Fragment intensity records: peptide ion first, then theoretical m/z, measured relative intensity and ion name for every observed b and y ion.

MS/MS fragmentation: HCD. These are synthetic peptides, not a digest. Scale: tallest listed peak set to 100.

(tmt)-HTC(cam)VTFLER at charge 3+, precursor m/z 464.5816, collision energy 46
175.119  77% "y1"
184.118  47% "b1++"
234.642  13% "b2++"
304.162  14% "y2"
314.657  5% "b3++"
367.229  100% "b1"
417.246  24% "y3"
468.277  32% "b2"
564.314  25% "y4"
628.307  13% "b3"
665.362  23% "y5"
727.376  1% "b4"
764.430  5% "y6"
924.461  2% "y7"

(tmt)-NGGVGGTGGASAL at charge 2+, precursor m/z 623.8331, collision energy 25
132.102  29% "y1"
203.139  71% "y2"
290.171  43% "y3"
557.324  100% "b4"
614.346  69% "b5"
671.367  43% "b6"
772.415  83% "b7"
829.437  49% "b8"
886.458  80% "b9"
957.495  94% "b10"
1044.527  51% "b11"
1115.564  17% "b12"

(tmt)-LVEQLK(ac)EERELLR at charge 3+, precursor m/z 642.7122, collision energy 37
175.119  100% "y1"
288.203  9% "y2"
343.254  29% "b1"
343.719  25% "y5++"
401.287  25% "y3"
408.240  34% "y6++"
442.323  31% "b2"
530.330  13% "y4"
556.332  2% "b7++"
557.814  4% "y8++"
571.365  43% "b3"
614.356  5% "y9++"
678.386  18% "y10++"
686.431  3% "y5"
698.904  8% "b9++"
699.424  57% "b4"
742.907  10% "y11++"
763.425  34% "b10++"
792.441  23% "y12++"
812.508  28% "b5"
815.473  3% "y6"
819.967  30% "b11++"
876.509  28% "b12++"
982.613  6% "b6"
1111.656  7% "b7"
1240.699  2% "b8"

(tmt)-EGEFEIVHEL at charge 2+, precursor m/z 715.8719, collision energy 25
261.145  1% "y2"
359.213  2% "b1"
398.203  44% "y3"
497.272  8% "y4"
545.277  3% "b3"
585.803  64% "b8++"
610.356  3% "y5"
650.325  100% "b9++"
692.345  2% "b4"
821.388  13% "b5"
934.472  21% "b6"
1033.540  49% "b7"
1170.599  2% "b8"

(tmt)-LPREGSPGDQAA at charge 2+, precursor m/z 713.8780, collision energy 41
161.092  4% "y2"
343.254  23% "b1"
435.256  4% "b6++"
512.293  3% "b8++"
558.252  8% "y6"
569.806  100% "b9++"
596.408  2% "b3"
633.836  14% "b10++"
669.354  3% "b11++"
725.451  1% "b4"
782.472  2% "b5"
869.504  3% "b6"
1023.578  2% "b8"
1084.502  14% "y11"
1138.605  15% "b9"
1266.664  1% "b10"

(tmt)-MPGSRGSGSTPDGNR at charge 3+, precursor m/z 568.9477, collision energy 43
175.119  38% "y1"
279.635  8% "y5++"
289.162  2% "y2"
330.159  2% "y6++"
346.183  100% "y3"
361.211  35% "b1"
379.713  7% "b5++"
451.739  2% "b7++"
461.210  5% "y4"
480.250  2% "b8++"
515.285  11% "b3"
523.766  6% "b9++"
558.263  26% "y5"
574.290  15% "b10++"
602.317  7% "b4"
659.311  6% "y6"
672.816  20% "y14++"
680.330  28% "b12++"
708.841  6% "b13++"
746.343  3% "y7"
765.862  9% "b14++"
803.364  7% "y8"
890.396  5% "y9"
947.418  11% "y10"

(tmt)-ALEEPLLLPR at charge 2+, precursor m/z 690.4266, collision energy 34
175.119  17% "y1"
272.172  35% "y2"
301.207  41% "b1"
414.291  23% "b2"
543.334  41% "b3"
672.377  95% "b4"
708.477  100% "y6"
769.429  6% "b5"
837.519  21% "y7"
882.513  64% "b6"
966.562  36% "y8"
995.597  62% "b7"
1079.646  50% "y9"
1108.682  37% "b8"

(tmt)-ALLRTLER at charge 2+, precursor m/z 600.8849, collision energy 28
175.119  100% "y1"
301.207  14% "b1"
304.162  2% "y2"
342.242  5% "b4++"
392.766  2% "b5++"
414.291  14% "b2"
417.246  4% "y3"
449.308  5% "b6++"
450.785  3% "y7++"
513.829  34% "b7++"
518.293  9% "y4"
527.375  9% "b3"
683.477  5% "b4"
784.524  2% "b5"
787.478  2% "y6"
897.608  5% "b6"
900.562  3% "y7"
1026.651  65% "b7"